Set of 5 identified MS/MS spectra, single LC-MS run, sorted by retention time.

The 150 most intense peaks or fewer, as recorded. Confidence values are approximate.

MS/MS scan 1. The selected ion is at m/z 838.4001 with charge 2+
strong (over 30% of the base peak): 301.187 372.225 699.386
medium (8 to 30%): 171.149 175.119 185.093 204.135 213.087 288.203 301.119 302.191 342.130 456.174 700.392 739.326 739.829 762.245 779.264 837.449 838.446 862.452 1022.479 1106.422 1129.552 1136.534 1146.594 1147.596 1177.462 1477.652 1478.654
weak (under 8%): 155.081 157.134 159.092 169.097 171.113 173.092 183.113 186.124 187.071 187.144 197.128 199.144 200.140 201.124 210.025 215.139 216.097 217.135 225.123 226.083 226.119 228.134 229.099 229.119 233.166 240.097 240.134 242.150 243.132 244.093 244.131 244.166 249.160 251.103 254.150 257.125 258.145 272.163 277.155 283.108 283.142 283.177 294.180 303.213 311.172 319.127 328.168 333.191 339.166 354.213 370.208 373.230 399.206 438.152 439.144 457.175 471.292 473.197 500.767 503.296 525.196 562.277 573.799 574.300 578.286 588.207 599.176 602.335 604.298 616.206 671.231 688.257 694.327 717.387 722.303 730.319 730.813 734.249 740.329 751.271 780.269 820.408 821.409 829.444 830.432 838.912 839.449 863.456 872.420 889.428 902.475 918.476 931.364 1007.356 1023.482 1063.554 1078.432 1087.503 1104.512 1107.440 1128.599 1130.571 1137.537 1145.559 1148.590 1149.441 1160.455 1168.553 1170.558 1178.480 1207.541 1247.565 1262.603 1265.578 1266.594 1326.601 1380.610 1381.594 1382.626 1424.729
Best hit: VVPDENC[Carbamidomethyl]YPMVAPGK (0.99)
PTMs: carbamidomethylation on C7
Mass error: +6.6 ppm
Explained intensity: 55%
Observed mass: 1674.786 Da
Identified fragments: {"155.081": "internal PG", "169.097": "internal AP", "171.113": "internal VA", "171.149": "a2", "185.093": "internal PD-CO", "186.124": "y2-H2O", "197.128": "internal VP", "199.144": "b2", "204.135": "y2", "213.087": "internal PD", "216.097": "internal EN-CO", "226.083": "internal EN-H2O", "226.119": "internal APG", "229.099": "internal PM", "244.093": "internal EN", "283.177": "y3-H2O", "301.187": "y3", "302.191": "y3 iso1", "328.168": "internal PMV", "342.130": "internal PDE", "354.213": "y4-H2O", "372.225": "y4", "373.230": "y4 iso1", "399.206": "internal PMVA", "456.174": "internal PDEN", "457.175": "internal PDEN iso1", "471.292": "y5", "602.335": "y6", "616.206": "internal PDENC[Carbamidomethyl]", "699.386": "y7", "700.392": "y7 iso1", "730.319": "y13-H2O++", "730.813": "y13-NH3++", "739.326": "y13++", "739.829": "y13++ iso1", "740.329": "y13++ iso2", "779.264": "internal PDENC[Carbamidomethyl]Y", "780.269": "internal PDENC[Carbamidomethyl]Y iso1", "862.452": "y8", "863.456": "y8 iso1", "1022.479": "y9", "1023.482": "y9 iso1", "1136.534": "y10", "1137.537": "y10 iso1", "1247.565": "y11-H2O", "1265.578": "y11", "1380.610": "y12", "1477.652": "y13", "1478.654": "y13 iso1"}

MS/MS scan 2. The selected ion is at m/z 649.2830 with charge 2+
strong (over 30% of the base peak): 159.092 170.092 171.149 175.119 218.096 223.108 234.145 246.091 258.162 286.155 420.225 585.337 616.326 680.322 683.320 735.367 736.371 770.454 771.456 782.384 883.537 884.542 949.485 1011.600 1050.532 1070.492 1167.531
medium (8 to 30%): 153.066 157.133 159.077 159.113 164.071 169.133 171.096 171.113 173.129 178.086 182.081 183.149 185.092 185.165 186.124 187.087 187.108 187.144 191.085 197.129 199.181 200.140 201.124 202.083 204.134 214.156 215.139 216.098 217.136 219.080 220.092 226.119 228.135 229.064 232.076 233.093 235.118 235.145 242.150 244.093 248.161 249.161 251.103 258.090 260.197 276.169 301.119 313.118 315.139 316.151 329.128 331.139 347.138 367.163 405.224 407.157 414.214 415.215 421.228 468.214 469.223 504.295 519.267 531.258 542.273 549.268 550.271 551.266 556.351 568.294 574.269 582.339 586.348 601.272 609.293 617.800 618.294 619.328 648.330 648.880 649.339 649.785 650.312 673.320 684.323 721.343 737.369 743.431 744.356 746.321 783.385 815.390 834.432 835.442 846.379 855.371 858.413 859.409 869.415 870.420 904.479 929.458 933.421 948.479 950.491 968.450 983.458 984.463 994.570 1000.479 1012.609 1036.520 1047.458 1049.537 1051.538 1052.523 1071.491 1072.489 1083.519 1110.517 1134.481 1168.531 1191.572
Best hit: YSNSYDVFM[Oxidation]R (0.90)
PTMs: oxidation on M9
Mass error: +5.4 ppm
Explained intensity: 19%
Observed mass: 1296.551 Da
Identified fragments: {"175.119": "y1", "223.108": "a2", "233.093": "b2-H2O", "251.103": "b2", "347.138": "b3-H2O", "405.224": "y3-CH4SO", "469.223": "y3", "504.295": "y4-CH4SO", "551.266": "y4-NH3", "568.294": "y4", "683.320": "y5", "684.323": "y5 iso1", "782.384": "y6-CH4SO", "783.385": "y6-CH4SO iso1", "846.379": "y6", "869.415": "y7-CH4SO", "870.420": "y7-CH4SO iso1", "933.421": "y7", "983.458": "y8-CH4SO", "984.463": "y8-CH4SO iso1", "1047.458": "y8", "1070.492": "y9-CH4SO", "1071.491": "y9-CH4SO iso1", "1072.489": "y9-CH4SO iso2", "1134.481": "y9"}

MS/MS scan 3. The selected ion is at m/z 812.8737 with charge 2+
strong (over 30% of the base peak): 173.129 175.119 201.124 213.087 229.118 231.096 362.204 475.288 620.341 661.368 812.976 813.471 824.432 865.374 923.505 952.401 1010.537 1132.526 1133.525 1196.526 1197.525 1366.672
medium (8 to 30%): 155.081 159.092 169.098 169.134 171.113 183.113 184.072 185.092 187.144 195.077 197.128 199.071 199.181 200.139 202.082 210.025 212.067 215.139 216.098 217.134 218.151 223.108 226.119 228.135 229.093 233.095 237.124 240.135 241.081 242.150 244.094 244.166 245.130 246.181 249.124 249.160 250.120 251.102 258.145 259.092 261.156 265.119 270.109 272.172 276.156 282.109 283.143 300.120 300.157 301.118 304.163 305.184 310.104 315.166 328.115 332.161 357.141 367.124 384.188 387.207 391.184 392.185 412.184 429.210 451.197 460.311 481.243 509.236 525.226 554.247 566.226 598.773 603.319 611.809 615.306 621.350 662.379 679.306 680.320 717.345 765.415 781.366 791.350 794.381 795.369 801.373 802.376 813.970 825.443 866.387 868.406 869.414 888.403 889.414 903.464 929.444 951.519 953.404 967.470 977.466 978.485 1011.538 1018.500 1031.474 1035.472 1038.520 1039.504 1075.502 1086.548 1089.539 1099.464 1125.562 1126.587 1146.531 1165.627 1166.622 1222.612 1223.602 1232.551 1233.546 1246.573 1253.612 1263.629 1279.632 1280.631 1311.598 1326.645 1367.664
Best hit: EESGPDSVYWLGSAK (0.90)
PTMs: none
Mass error: -5.4 ppm
Explained intensity: 28%
Observed mass: 1623.733 Da
Identified fragments: {"159.092": "immonium W", "200.139": "y2-H2O", "201.124": "y2-NH3", "216.098": "internal GSA", "218.151": "y2", "231.096": "a2", "240.135": "internal LGS-H2O", "241.081": "b2-H2O", "258.145": "internal LGS", "259.092": "b2", "270.109": "internal GPD", "282.109": "internal PDS-H2O", "300.120": "internal PDS", "305.184": "y3", "328.115": "b3-H2O", "357.141": "internal SGPD", "362.204": "y4", "475.288": "y5", "611.809": "y11++", "661.368": "y6", "824.432": "y7", "923.505": "y8", "1010.537": "y9", "1011.538": "y9 iso1", "1125.562": "y10", "1222.612": "y11", "1279.632": "y12", "1280.631": "y12 iso1", "1366.672": "y13", "1367.664": "y13 iso1"}

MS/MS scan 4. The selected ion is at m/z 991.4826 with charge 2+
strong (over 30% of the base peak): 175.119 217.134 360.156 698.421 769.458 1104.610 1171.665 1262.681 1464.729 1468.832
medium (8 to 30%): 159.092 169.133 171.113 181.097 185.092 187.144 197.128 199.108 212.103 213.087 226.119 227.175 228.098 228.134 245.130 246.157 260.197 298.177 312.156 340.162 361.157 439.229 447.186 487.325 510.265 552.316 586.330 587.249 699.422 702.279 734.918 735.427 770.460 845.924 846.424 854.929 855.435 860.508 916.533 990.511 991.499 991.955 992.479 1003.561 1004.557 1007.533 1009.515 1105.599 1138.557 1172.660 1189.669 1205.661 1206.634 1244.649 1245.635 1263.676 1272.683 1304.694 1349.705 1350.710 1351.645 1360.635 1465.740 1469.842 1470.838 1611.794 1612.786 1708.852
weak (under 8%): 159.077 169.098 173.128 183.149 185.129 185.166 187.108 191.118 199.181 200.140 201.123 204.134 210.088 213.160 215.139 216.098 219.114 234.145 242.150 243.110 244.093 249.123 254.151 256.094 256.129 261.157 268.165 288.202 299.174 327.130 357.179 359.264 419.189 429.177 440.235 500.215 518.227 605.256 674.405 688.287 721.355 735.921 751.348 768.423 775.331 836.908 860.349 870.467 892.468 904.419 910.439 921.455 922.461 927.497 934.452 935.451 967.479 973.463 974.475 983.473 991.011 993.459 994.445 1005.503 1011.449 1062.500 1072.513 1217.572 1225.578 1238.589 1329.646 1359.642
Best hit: DGTPFDSGTTSFAPNQVIK (0.99)
PTMs: none
Mass error: +3.9 ppm
Explained intensity: 44%
Observed mass: 1980.951 Da
Identified fragments: {"256.094": "b3-H2O", "256.129": "internal GTP", "260.197": "y2", "340.162": "internal PNQ", "359.264": "y3", "360.156": "internal PFD", "361.157": "internal PFD iso1", "439.229": "internal PNQV", "440.235": "internal PNQV iso1", "447.186": "internal PFDS", "487.325": "y4", "500.215": "b5-H2O", "518.227": "b5", "552.316": "internal PNQVI", "605.256": "internal PFDSGT", "698.421": "y6", "699.422": "y6 iso1", "702.279": "b7-H2O", "769.458": "y7", "770.460": "y7 iso1", "845.924": "y16-H2O++", "846.424": "y16-H2O++ iso1", "854.929": "y16++", "855.435": "y16++ iso1", "860.349": "b9-H2O", "916.533": "y8", "1003.561": "y9", "1004.557": "y9 iso1", "1104.610": "y10", "1205.661": "y11", "1244.649": "y12-H2O", "1245.635": "y12-NH3", "1262.681": "y12", "1263.676": "y12 iso1", "1349.705": "y13", "1350.710": "y13 iso1", "1464.729": "y14", "1465.740": "y14 iso1", "1611.794": "y15", "1612.786": "y15 iso1", "1708.852": "y16"}

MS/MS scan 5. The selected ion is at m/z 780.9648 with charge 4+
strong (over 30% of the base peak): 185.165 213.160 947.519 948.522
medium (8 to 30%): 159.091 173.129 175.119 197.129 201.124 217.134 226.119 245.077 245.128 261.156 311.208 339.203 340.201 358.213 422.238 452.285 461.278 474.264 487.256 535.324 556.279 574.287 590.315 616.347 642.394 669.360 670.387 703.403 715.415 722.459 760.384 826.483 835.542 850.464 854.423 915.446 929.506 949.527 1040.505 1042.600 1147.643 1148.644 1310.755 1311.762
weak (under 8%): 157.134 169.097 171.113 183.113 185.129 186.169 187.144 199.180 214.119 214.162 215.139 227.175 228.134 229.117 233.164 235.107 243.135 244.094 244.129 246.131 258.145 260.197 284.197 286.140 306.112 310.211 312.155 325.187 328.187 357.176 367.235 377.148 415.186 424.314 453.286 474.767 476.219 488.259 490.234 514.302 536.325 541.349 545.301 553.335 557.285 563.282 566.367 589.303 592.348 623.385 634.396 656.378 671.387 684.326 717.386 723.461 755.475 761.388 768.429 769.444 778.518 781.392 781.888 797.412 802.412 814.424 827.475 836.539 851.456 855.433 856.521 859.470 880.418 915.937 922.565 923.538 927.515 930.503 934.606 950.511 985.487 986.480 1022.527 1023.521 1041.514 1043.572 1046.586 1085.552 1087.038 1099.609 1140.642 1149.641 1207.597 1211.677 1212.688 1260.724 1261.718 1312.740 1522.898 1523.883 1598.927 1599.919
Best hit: VIPNKLLGVLSM[Oxidation]AAVPAGLITVPFIESINK (0.90)
PTMs: oxidation on M12
Mass error: +8.6 ppm
Explained intensity: 49%
Observed mass: 3119.830 Da
Identified fragments: {"185.165": "a2", "186.169": "a2 iso1", "213.160": "b2", "214.162": "b2 iso1", "226.119": "internal PAG", "244.129": "y2-NH3", "261.156": "y2", "284.197": "internal LLG", "306.112": "internal SM[Oxidation]A", "310.211": "b3", "325.187": "internal IPN", "339.203": "internal AAVP", "340.201": "internal PNK", "358.213": "internal PFI", "377.148": "internal SM[Oxidation]AA", "452.285": "internal PAGLI", "453.286": "internal IPNK", "461.278": "y4", "474.264": "y8++", "474.767": "y8++ iso1", "487.256": "internal PFIE", "488.259": "internal PFIE iso1", "535.324": "b5-NH3", "536.325": "b5-NH3 iso1", "553.335": "internal PAGLIT", "566.367": "internal PNKLL", "574.287": "internal PFIES", "590.315": "y5", "623.385": "internal PNKLLG", "703.403": "y6", "778.518": "b7", "835.542": "b8", "836.539": "b8 iso1", "850.464": "y7", "929.506": "y8-H2O", "930.503": "y8-H2O iso1", "934.606": "b9", "947.519": "y8", "948.522": "y8 iso1", "949.527": "y8 iso2", "1046.586": "y9", "1147.643": "y10", "1148.644": "y10 iso1", "1149.641": "y10 iso2", "1260.724": "y11", "1261.718": "y11 iso1", "1522.898": "b15", "1598.927": "y15", "1599.919": "y15 iso1"}

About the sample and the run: Protein digestion was performed with trypsin. The instrument was Q Exactive.